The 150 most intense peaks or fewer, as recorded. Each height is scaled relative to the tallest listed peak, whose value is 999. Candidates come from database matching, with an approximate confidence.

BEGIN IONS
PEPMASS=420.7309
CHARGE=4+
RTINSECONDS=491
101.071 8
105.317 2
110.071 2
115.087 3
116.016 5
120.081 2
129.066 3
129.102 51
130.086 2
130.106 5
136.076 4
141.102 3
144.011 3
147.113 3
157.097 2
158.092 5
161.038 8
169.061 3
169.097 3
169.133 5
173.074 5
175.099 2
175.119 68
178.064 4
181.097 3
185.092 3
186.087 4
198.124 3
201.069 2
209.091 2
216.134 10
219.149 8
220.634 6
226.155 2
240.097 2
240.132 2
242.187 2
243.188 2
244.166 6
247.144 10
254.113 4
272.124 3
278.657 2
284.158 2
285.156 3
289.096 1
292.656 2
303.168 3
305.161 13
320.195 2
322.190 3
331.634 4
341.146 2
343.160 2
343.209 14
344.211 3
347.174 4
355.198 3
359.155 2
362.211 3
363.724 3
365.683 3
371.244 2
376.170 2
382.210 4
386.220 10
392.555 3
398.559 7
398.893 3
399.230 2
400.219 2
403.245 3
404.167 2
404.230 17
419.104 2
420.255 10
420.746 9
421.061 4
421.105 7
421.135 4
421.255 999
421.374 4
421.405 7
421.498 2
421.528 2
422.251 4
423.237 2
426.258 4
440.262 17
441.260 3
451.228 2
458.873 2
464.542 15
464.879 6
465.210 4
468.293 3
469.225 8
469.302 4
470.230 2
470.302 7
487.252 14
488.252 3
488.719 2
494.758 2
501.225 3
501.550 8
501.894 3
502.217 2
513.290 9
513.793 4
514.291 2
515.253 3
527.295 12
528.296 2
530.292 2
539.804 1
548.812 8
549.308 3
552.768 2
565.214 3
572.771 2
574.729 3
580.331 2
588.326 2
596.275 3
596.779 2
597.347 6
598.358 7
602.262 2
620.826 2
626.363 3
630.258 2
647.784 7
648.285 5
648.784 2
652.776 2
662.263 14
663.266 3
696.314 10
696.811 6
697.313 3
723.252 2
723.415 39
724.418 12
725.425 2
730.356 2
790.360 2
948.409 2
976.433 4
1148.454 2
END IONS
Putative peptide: KSPSSPASSKPVSPPAR (prob. 0.90)
PTMs: none; Calculated monoisotopic mass: 1678.9002 Da; Error: -3.4 ppm; Matched intensity: 17%; Backbone bonds with an ion: 13 of 16; Protein's organism: Akkermansia muciniphila
Peak annotations:
- 157.097: b3++
- 158.092: y1-NH3
- 175.119: y1
- 198.124: b2-H2O
- 216.134: b2
- 220.634: y4++
- 254.113: internal SPS-H2O
- 272.124: internal SPS
- 284.158: internal PVS
- 285.156: internal SSK-H2O
- 292.656: b6++
- 303.168: internal SSK
- 343.160: internal SSPA
- 343.209: y3
- 344.211: y3 isotope
- 359.155: internal SPSS
- 362.211: y7++
- 382.210: b4-H2O
- 398.559: y12+++
- 398.893: y12+++ isotope
- 399.230: y12+++ 2nd isotope
- 400.219: b4
- 422.251: y4-H2O
- 423.237: y4-NH3
- 426.258: y8++
- 440.262: y4
- 487.252: b5
- 488.252: b5 isotope
- 513.290: y10++
- 513.793: y10++ isotope
- 514.291: y10++ 2nd isotope
- 527.295: y5
- 528.296: y5 isotope
- 539.804: y11-H2O++
- 548.812: y11++
- 549.308: y11++ isotope
- 588.326: y12-H2O++
- 620.826: b13++
- 626.363: y6
- 723.415: y7
- 724.418: y7 isotope
- 725.425: y7 2nd isotope
Likely also present: CGQPCSKGEKPCDCPK [z=4] - y1 147.113, b2 161.038, y2 244.166, b3 289.096, y3 347.174, y5 565.214, y6 662.263, y7 790.360

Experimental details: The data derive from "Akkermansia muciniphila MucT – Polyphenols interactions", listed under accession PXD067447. The material is from Akkermansia muciniphila ATCC BAA-835. Sample conditions: strain: MucT (ATCC BAA-835); material: cells; medium: basal medium; treatment: vehicle control; time: 21 h. Proteins were proteolysed with trypsin. Mass spectrometer Orbitrap Exploris 480, fragmentation HCD.